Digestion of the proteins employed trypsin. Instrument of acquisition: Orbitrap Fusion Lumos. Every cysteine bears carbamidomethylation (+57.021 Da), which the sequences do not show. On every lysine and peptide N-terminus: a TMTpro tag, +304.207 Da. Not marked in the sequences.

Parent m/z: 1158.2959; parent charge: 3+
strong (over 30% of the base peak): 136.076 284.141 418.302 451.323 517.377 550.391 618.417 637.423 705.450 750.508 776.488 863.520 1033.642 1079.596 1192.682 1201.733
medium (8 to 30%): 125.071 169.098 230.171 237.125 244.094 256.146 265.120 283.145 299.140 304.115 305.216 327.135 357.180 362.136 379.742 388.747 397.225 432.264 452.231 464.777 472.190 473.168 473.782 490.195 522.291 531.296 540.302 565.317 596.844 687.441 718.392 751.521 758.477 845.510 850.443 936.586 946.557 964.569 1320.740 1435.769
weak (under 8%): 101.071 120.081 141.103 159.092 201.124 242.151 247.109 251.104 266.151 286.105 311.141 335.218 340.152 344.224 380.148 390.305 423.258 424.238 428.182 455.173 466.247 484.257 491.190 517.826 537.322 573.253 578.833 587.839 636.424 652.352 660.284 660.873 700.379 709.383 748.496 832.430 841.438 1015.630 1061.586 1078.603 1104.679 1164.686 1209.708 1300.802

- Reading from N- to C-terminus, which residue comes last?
  Lysine [K].

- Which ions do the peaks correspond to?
  Imm-Q at 101.07, Imm-F at 120.08, Imm-Y at 136.08, int. PA-CO at 141.10, Imm-W at 159.09, int. PA at 169.10, int. VT at 201.12, int. YT-CO at 237.13, int. LQ at 242.15, int. QD at 244.09, int. YT-H2O at 247.11, int. PW-CO at 256.15, int. YT at 265.12, int. PAP at 266.15, int. YF-CO at 283.15, int. PW at 284.14, int. STD-H2O at 286.11, int. YY-CO at 299.14, int. STD at 304.12, tag ion at 305.22, int. YF at 311.14, int. YY at 327.14, int. DLQ at 357.18, int. DYT-H2O at 362.14, int. DYT at 380.15, a1 at 390.31, int. PWL at 397.23, b1 at 418.30, int. YTY at 428.18, y1 at 451.32, int. PAPW at 452.23, int. PWLS at 484.26, y2 at 550.39, int. PAPWL at 565.32, b3 at 618.42, y3 at 637.42, int. PAPWLS at 652.35, b4-H2O at 687.44, b4 at 705.45, a5 at 748.50, y4 at 750.51, b5-H2O at 758.48, b5 at 776.49, b6-H2O at 845.51, b6 at 863.52, y5 at 936.59, b7-H2O at 946.56, b7 at 964.57, y6-H2O at 1015.63, y6 at 1033.64, b8-H2O at 1061.59, b8 at 1079.60, y7 at 1104.68, a9 at 1164.69, b9 at 1192.68, y8 at 1201.73, y9 at 1300.80, b10 at 1320.74, b11 at 1435.77

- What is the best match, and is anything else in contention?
  IVTSASTDLQDYTYYFVPAPWLSVK, 0.99

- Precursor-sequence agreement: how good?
  The calculated m/z equals 1158.2894; accordingly, the error equals +5.6 ppm.

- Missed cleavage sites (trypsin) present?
  Missed sites: 0.

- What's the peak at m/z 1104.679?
  m/z 1104.679 is y7: the last 7 residues (APWLSVK), charge 1+.

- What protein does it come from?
  AP-2 complex subunit alpha-2 (Ap2a2, P17427), residues 236 to 260.